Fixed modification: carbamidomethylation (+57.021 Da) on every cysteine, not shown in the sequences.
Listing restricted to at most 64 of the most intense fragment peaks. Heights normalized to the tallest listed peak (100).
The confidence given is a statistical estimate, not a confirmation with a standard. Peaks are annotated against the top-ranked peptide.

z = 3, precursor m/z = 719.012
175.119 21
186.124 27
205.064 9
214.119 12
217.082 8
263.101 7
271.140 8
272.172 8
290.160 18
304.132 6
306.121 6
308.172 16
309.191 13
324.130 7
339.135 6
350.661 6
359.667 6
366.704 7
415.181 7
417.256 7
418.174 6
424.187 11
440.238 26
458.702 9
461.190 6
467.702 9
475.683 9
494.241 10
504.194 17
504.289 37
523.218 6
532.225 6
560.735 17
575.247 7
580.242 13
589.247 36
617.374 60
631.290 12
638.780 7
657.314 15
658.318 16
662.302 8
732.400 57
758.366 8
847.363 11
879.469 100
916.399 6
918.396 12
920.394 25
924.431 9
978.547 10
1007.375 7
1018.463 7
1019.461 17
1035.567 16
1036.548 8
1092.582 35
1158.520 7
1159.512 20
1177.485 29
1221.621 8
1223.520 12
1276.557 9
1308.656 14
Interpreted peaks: 175.119 y1, 417.256 y3, 504.289 y4, 617.374 y5, 309.191 y5(2+), 732.400 y6, 366.704 y6(2+), 879.469 y7, 440.238 y7(2+), 1035.567 y9, 1092.582 y10, 1221.621 y11, 1308.656 y12, 924.431 y17(2+), 308.172 b3, 494.241 b5, 631.290 b6, 359.667 b7(2+), 847.363 b8, 424.187 b8(2+), 467.702 b9(2+), 532.225 b10(2+), 560.735 b11(2+), 1177.485 b12, 589.247 b12(2+), 1276.557 b13, 638.780 b13(2+), 290.160 b3-18, 350.661 b7-18(2+), 415.181 b8-18(2+), 916.399 b9-18, 458.702 b9-18(2+), 523.218 b10-18(2+), 580.242 b12-18(2+), 918.396 b18-17(2+), 214.119 internal GGV, 217.082 internal SE, 263.101 internal FD, 306.121 internal HGE-18, 324.130 internal HGE, 461.190 internal HGEH
Suggested sequence: GIHGEHSESEGGVFDLSNKR
P(correct): 0.99
Mods: none; Molecular formula: C90H139N29O33; Monoisotopic mass: 2154.0090 Da; Backbone bonds with an ion: 15 of 19; Taxon: Dreissena polymorpha; Precursor neutral mass: 2154.014 Da; Residues whose order the peaks leave open: G1-H3, G4-E5, N18-K19

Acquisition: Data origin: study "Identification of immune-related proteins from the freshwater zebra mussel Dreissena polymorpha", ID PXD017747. Biological source: Dreissena polymorpha. Digestion: trypsin. The mass spectrometer was Q Exactive HF.